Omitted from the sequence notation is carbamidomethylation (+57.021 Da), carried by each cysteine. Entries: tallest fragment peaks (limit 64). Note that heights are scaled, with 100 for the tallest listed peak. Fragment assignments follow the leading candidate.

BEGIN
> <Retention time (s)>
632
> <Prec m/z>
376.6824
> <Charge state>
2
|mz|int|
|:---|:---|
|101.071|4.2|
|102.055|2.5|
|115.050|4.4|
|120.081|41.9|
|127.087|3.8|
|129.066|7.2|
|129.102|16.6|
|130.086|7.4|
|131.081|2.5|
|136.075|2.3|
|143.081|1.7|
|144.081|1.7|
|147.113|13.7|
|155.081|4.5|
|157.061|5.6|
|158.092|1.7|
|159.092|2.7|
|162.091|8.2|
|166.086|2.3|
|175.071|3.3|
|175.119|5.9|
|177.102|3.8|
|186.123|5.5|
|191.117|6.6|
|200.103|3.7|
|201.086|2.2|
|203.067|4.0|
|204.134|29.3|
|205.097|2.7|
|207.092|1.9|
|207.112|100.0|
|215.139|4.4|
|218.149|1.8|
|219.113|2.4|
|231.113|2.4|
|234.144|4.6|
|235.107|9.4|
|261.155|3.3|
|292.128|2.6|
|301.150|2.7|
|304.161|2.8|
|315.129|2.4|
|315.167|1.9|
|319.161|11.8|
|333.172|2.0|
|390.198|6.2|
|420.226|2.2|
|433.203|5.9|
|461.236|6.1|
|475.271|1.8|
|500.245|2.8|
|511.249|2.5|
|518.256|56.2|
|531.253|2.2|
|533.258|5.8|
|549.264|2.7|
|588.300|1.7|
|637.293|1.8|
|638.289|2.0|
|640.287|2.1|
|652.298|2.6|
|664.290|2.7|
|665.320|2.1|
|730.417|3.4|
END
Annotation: y1 +K at 147.113 | y2 +G at 204.134 | y3 +D at 319.161 | y4 +A at 390.198 | y5 +A at 461.236 | y6 +G at 518.256 | y7 +F at 665.320 | b2 +SF at 235.107 | b3 +G at 292.128 | y1-H2O at 129.102 | y1-NH3 at 130.086 | y2-H2O at 186.123 | y3-H2O at 301.150 | y6-H2O at 500.245 | a2 at 207.112 | internal-GA-CO at 101.071 | internal-GA at 129.066 | internal-AA at 143.081 | internal-FG-CO at 177.102 | internal-GAA at 200.103 | internal-FG at 205.097 | internal-GAAD at 315.129 | immonium F at 120.081
Top hit: SFGAADGK (near certain)
Theoretical neutral mass: 751.3501 Da
Matched intensity: 72%
Backbone bonds with an ion: 7 of 7
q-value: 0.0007
Neutral mass: 751.350 Da
Order not fixed by the main ion series: none

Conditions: Organism: Marchantia polymorpha. Sample conditions: run type: fraction series; material: thallus with rhizoids; pooled conditions: Tak-1, Tak-2, Mpfer-1, Mpmri-1; extract: strong cation exchange fractionation; fraction: SCX fraction 5. The protein sample was treated with trypsin for digestion. Acquisition details: instrument Q Exactive Plus, fragmentation HCD.